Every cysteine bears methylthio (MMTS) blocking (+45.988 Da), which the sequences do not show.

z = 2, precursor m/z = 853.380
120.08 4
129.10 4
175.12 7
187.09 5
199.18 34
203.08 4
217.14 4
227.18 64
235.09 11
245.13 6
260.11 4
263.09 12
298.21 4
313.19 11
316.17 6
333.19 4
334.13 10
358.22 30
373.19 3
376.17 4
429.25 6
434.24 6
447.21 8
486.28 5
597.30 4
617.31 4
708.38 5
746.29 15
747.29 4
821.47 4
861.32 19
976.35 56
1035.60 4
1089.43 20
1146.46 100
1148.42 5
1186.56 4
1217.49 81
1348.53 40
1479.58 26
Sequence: LLMMAGIDDCYTSAR
Certainty: 0.99
Modifications: only the fixed ones
Calculated monoisotopic mass: 1704.7344 Da
Backbone bonds with an ion: 12 of 14
Precursor neutral mass: 1704.745 Da
Assigned peaks: y1 (175.12), a2 (199.18), internal MA (203.08), internal LM-CO (217.14), b2 (227.18), internal MM-CO (235.09), internal LM (245.13), internal MAG (260.11), internal MM (263.09), y3 (333.19), internal MMA (334.13), b3 (358.22), internal MAGI (373.19), internal LMM (376.17), y4 (434.24), internal LMMA (447.21), y5 (597.30), b6 (617.31), y6 (746.29), y7 (861.32), y8 (976.35), y9 (1089.43), y10 (1146.46), y11 (1217.49), y12 (1348.53), y13 (1479.58)

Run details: Material from Rattus norvegicus was analysed. Recorded for this sample: strain: BXH6 recombinant inbred; material: liver; genotype: wild type. The protease used was trypsin. Tandem mass spectra were obtained on Orbitrap Exploris 480 by means of HCD fragmentation.